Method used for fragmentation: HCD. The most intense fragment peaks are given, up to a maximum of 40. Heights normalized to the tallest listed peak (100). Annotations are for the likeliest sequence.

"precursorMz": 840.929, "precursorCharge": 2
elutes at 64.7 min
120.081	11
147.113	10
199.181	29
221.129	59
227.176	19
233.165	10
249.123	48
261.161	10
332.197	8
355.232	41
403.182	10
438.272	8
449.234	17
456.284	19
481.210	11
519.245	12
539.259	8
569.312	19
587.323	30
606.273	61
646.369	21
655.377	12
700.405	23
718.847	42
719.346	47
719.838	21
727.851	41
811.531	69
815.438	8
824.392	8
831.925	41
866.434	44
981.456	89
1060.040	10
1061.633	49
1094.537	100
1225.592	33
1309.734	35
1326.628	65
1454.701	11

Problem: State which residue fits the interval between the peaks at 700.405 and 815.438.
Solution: Observed difference: 115.033. Matching residue: aspartate (D). Residue mass: 115.027.

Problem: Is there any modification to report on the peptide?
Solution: No.

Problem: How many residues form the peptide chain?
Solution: Residue count: 14.

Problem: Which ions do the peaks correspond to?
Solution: 147.113: y1 +K | 519.245: y4 +DQE | 606.273: y5 +S | 719.346: y6 +L | 866.434: y7 +F | 981.456: y8 +D | 1094.537: y9 +L | 1225.592: y10 +M | 1326.628: y11 +T | 1454.701: y12 +Q | 727.851: y12^2 | 227.176: b2 +LL | 355.232: b3 +Q | 456.284: b4 +T | 587.323: b5 +M | 700.405: b6 +L | 815.438: b7 +D | 539.259: y9-NH3^2 | 718.847: y12-H2O^2 | 438.272: b4-H2O | 569.312: b5-H2O | 199.181: a2 | 831.925: parent-H2O^2 | 233.165: internal-FL-CO | 261.161: internal-FL | 120.081: imm. F

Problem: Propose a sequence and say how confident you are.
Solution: {"LLQTMLDFLSDQEK": "confident, 99%"}

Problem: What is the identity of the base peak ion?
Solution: The ion y9 accounts for m/z 1094.537: the last 9 residues (LDFLSDQEK), charge 1+.

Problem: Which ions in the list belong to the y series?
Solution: y1, y4, y5, y6, y7, y8, y9, y10, y11 and y12.